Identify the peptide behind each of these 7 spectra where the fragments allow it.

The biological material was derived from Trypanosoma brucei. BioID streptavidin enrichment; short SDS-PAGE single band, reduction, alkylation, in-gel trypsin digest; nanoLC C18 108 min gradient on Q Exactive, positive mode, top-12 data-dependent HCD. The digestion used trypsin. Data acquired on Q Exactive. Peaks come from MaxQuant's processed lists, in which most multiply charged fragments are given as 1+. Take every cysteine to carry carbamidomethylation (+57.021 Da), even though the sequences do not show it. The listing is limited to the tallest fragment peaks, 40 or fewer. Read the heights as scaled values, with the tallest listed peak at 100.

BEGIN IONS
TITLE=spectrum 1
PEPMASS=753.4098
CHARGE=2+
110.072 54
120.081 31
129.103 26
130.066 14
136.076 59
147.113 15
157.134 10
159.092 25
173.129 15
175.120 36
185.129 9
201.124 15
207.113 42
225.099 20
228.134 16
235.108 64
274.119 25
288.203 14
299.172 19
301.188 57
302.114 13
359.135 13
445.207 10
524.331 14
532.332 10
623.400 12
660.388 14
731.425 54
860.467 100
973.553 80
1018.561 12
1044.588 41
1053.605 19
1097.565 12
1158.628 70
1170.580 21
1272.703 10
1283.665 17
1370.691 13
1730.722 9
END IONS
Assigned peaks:
- 175.120: y1+ +R
- 288.203: y2+ +L
- 532.332: y4+ +MI
- 660.388: y5+ +Q
- 731.425: y6+ +A
- 860.467: y7+ +E
- 973.553: y8+ +L
- 1044.588: y9+ +A
- 1158.628: y10+ +N
- 235.108: b2+ +YA
- 445.207: b4-NH3+
- 207.113: a2+
- 157.134: int(AL-CO)
- 185.129: int(AL)
- 228.134: int(LN)
- 299.172: int(ALN)
- 136.076: immonium Y
Match: YALNALEAQMILR
Match probability: 99%
Formula: C67H112N18O19S
Taxon: Trypanosoma brucei

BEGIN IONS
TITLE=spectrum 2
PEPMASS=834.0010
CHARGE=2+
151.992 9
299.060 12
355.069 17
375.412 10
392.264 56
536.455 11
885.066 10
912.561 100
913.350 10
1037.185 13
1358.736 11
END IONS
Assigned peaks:
- 912.561: y8+
Match: LLAESGAIPLIVLAMR
Match probability: 60%

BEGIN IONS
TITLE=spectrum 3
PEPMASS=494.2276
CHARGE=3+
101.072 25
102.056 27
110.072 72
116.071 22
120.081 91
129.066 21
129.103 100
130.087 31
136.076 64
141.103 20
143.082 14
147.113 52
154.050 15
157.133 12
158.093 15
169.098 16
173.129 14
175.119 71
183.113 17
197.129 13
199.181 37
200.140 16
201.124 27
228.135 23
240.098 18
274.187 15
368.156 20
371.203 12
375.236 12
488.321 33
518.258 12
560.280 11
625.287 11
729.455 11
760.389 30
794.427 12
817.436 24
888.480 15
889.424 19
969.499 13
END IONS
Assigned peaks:
- 147.113: y1+ +K
- 371.203: y3+ +SH
- 129.103: y1-H2O+
- 130.087: y1-NH3+
- 110.072: immonium H
- 120.081: immonium F
Match: SM[+15.9949]NLNFGCAVSHK
Match probability: 60%

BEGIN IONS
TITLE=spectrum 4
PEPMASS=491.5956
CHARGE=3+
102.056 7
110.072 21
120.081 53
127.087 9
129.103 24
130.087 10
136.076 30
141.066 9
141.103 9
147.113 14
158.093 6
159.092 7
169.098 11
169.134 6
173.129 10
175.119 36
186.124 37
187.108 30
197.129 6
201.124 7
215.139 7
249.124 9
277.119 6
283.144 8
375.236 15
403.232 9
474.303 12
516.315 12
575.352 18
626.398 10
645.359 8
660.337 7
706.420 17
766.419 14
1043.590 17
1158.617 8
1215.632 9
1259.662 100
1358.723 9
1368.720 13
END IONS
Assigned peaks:
- 175.119: y1+ +R
- 403.232: y3+ +LD
- 516.315: y4+ +L
- 645.359: y5+ +E
- 1043.590: y8+ +REL
- 1158.617: y9+ +D
- 1259.662: y10+ +T
- 1358.723: y11+ +V
- 158.093: y1-NH3+
- 186.124: a2+
- 102.056: immonium E
Match: NVTDRELELLDR
Match probability: 99%
Formula: C61H105N19O23
Taxon: Trypanosoma brucei

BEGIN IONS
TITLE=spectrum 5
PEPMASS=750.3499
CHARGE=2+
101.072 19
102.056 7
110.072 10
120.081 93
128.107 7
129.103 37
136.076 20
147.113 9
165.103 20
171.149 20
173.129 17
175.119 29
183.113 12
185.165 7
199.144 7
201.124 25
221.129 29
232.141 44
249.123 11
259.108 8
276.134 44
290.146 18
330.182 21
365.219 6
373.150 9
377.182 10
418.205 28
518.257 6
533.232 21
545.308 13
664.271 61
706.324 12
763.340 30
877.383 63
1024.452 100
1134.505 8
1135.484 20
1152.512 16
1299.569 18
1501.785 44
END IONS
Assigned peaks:
- 175.119: y1+ +R
- 232.141: y2+ +G
- 418.205: y4+ +AD
- 533.232: y5+ +D
- 664.271: y6+ +M
- 763.340: y7+ +V
- 877.383: y8+ +N
- 1024.452: y9+ +F
- 1152.512: y10+ +Q
- 1299.569: y11+ +F
- 201.124: b2+ +VT
- 1134.505: y10-H2O+
- 1135.484: y10-NH3+
- 183.113: b2-H2O+
- 330.182: b3-H2O+
- 173.129: a2+
- 221.129: int(TF-CO)
- 249.123: int(TF)
- 276.134: int(FQ)
- 377.182: int(TFQ)
- 101.072: immonium Q
- 120.081: immonium F
Match: VTFQFNVMDADGR
Match probability: 99%
Formula: C65H98N18O21S
Taxon: Trypanosoma brucei

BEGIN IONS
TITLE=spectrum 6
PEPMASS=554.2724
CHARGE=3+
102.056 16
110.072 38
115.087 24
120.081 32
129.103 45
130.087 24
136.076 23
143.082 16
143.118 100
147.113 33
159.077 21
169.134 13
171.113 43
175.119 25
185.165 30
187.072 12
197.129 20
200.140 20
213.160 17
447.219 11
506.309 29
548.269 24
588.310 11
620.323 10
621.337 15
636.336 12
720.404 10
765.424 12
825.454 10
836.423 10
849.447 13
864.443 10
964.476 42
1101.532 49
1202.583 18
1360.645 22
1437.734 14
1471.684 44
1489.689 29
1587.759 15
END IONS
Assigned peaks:
- 147.113: y1+ +K
- 447.219: y5+
- 548.269: y6+ +T
- 159.077: b2+ +GT
- 129.103: y1-H2O+
- 130.087: y1-NH3+
- 110.072: immonium H
- 120.081: immonium F
Match: GTWSHAGFGLVTGADGK
Match probability: 90%
Formula: C74H109N21O23
Taxon: Trypanosoma brucei
Likely also present: AVESATHDEVDALFR, charge 3, m/z 553.94; its peaks: b2+ 171.113, y1+ 175.119, y4+ 506.309, y5+ 621.337, y6+ 720.404, y7+ 849.447, y8+ 964.476, y9+ 1101.532, y10+ 1202.583, y12+ 1360.645, y13+ 1489.689

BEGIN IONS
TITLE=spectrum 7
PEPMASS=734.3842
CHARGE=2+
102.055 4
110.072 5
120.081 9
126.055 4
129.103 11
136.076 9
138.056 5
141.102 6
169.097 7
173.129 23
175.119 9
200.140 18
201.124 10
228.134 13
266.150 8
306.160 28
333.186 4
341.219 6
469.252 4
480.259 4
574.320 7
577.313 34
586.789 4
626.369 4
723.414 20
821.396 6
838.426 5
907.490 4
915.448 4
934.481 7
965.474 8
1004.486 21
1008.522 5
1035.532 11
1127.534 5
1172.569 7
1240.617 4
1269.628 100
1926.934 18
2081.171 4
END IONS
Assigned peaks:
- 175.119: y1+ +R
- 306.160: y2+ +M
- 1004.486: y10+
- 1172.569: y12+ +PA
- 586.789: y12++
- 1269.628: y13+ +P
- 266.150: int(PPA)
Match: VVPPAPTGVSAADMR
Match probability: 90%
Formula: C63H106N18O20S
Taxon: Trypanosoma brucei